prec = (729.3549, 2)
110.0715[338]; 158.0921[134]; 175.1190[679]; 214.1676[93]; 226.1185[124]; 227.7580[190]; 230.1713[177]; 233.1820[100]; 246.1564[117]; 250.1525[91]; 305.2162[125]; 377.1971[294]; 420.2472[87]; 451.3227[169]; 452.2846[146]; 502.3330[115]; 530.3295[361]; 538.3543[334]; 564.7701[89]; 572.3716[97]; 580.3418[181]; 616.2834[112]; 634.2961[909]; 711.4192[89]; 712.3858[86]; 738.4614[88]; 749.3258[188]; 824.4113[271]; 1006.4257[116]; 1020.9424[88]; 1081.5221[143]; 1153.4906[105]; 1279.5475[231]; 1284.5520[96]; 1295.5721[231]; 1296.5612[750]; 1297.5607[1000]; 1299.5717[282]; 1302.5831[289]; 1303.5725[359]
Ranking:
* (tmtpro)-FQEDQEMAR | 0.99
Modified residues: a TMTpro tag on the N-terminus
Theoretical neutral mass: 1456.6941 Da
Precursor error: +0.8 ppm
Explained intensity: 36%
Cleavages seen: 7 of 8
From protein: Ribosome quality control complex subunit TCF25 (TCF25, Q9BQ70)
Position in protein: 298-306
Measured neutral mass: 1456.695 Da
Order not fixed by the main ion series: Q5-E6
Peak assignments:
y1-NH3: 158.0921
y1: 175.1190
y2: 246.1564
tag ion: 305.2162
y3: 377.1971
b1: 452.2846
b2: 580.3418
y5-H2O: 616.2834
y5: 634.2961
y6: 749.3258
b4: 824.4113
y8: 1006.4257
b6: 1081.5221

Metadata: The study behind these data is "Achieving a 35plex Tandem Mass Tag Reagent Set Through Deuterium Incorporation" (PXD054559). Origin (species): Homo sapiens. Recorded for this sample: material: cells. Digestion protease: trypsin. The experiment used HCD for fragmentation.